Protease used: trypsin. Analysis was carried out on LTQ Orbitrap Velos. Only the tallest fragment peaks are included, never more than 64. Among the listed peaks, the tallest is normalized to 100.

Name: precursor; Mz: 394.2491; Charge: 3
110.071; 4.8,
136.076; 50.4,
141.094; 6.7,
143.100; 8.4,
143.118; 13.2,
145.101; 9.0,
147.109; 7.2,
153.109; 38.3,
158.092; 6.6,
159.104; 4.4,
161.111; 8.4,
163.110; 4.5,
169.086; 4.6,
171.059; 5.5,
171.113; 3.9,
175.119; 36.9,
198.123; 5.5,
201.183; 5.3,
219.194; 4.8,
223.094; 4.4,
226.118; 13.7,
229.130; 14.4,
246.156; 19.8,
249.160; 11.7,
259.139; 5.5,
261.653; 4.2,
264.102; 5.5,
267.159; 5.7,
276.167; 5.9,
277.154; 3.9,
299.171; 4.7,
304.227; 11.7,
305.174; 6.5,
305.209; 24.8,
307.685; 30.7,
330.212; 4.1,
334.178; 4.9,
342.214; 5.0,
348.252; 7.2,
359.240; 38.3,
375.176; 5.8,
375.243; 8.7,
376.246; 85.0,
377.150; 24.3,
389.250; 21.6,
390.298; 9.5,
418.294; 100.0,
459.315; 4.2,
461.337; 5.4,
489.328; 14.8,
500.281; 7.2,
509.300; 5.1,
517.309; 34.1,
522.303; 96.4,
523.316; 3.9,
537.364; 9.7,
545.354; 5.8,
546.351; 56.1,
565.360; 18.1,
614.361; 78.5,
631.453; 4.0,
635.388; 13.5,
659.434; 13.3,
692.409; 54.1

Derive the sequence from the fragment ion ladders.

Given a precursor m/z of 394.2491 and a charge of 3+, the neutral mass equals 1179.725 Da.

The y series goes from the C-terminus, and its starting value is water plus a proton (19.018):
y1 175.119: +156.101 = R
y2 246.156: +71.037 = A
y3 359.240: +113.084 = L/I
y4 522.303: +163.063 = Y
y5 635.388: +113.085 = L/I
y6 692.409: +57.021 = G
Mass difference, last y ion to MH+: 488.32 = possibly A + L/I, after taking off the terminal +304.21 (order not shown)

b series, read from the N-terminus, starting from a proton (1.007):
b1 376.246: +375.239 = A with the terminal +304.21
b2 489.328: +113.082 = L/I
b3 546.351: +57.023 = G
b4 659.434: +113.083 = L/I

The sequence assigned to this spectrum is (itraq8)-ALGLYLAR, and its computed mass is 1179.728 Da. The steps do not tell L from I, so the letters chosen there are not shown by the ladders.

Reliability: 0.99
Matched peaks: y1 +R at 175.119, y2 +A at 246.156, y3 +L at 359.240, y4 +Y at 522.303, y4²⁺ at 261.653, y5 +L at 635.388, y6 +G at 692.409, b1 +(itraq8)-A at 376.246, b2 +L at 489.328, b3 +G at 546.351, b4 +L at 659.434, y1-NH3 at 158.092, y2-NH3 at 229.130, y3-NH3 at 342.214, a1 at 348.252, a2 at 461.337, int(LG-CO) at 143.118, int(LG) at 171.113, int(LY-CO) at 249.160, int(LY) at 277.154, int(GLY) at 334.178, Imm-Y at 136.076